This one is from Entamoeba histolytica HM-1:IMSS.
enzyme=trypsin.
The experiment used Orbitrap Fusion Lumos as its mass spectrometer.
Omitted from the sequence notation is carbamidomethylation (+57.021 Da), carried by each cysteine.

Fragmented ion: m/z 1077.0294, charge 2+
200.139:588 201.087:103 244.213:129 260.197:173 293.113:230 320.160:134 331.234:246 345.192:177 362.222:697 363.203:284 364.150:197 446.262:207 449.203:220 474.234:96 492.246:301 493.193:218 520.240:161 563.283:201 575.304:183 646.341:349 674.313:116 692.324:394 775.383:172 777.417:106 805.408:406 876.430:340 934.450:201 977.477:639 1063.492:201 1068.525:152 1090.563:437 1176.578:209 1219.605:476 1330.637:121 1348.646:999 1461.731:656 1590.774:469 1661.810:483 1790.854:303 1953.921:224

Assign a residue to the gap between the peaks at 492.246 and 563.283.
A gap of 71.037 fits alanine (A), residue mass 71.037.

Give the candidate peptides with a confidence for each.
AKYEAEIEELTTEAEDALK
Match probability: 0.99
Also possible: nothing close

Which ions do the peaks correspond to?
- b2, 200.14
- internal EA, 201.09
- y2, 260.20
- internal YE, 293.11
- y3, 331.23
- b3-18, 345.19
- b3, 363.20
- internal YEA, 364.15
- y4, 446.26
- b4-18, 474.23
- b4, 492.25
- internal YEAE, 493.19
- b5, 563.28
- y5, 575.30
- y6, 646.34
- b6-18, 674.31
- b6, 692.32
- y7, 775.38
- a7, 777.42
- b7, 805.41
- y8, 876.43
- b8, 934.45
- y9, 977.48
- b9, 1063.49
- precursor-17^2, 1068.53
- y10, 1090.56
- b10, 1176.58
- y11, 1219.61
- y12-18, 1330.64
- y12, 1348.65
- y13, 1461.73
- y14, 1590.77
- y15, 1661.81
- y16, 1790.85
- y17, 1953.92

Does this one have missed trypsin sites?
Cleavage did not occur after K2; the total is 1.

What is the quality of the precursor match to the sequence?
Theoretical m/z = 1077.0284, thus error = +0.9 ppm.

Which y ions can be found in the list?
y2, y3, y4, y5, y6, y7, y8, y9, y10, y11, y12, y13, y14, y15, y16 and y17.

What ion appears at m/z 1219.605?
The peak at m/z 1219.605 comes from y11, that is, the last 11 residues (ELTTEAEDALK), charge 1+.